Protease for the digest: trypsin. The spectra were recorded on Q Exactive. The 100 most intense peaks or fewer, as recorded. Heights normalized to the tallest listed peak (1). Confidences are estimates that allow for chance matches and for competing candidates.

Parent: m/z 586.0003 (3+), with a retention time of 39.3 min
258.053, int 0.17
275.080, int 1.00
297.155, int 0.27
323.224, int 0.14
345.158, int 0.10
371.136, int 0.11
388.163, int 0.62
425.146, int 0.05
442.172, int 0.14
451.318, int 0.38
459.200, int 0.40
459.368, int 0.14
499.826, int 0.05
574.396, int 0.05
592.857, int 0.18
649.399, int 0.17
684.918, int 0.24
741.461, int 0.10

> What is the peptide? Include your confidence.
{"NC[+57.0215]LALADDK[+304.2071]K[+304.2071]": 0.99}

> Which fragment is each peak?
y1+ (451.318), y3++ (499.826), y5++ (592.857), y6++ (649.399), y7++ (684.918), y8++ (741.461), b2+ (275.080), b3+ (388.163), b4+ (459.200), b2-NH3+ (258.053), b3-NH3+ (371.136), b4-NH3+ (442.172), internal-C[+57.0215]LA (345.158)

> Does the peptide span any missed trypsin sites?
n = 1; after K9.

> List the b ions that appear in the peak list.
b2, b3 and b4.

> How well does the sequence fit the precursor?
Taking 586.0021 as the calculated m/z, the error equals -3.1 ppm.

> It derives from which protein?
Core histone macro-H2A.1 (MACROH2A1, O75367), residues 293 to 302.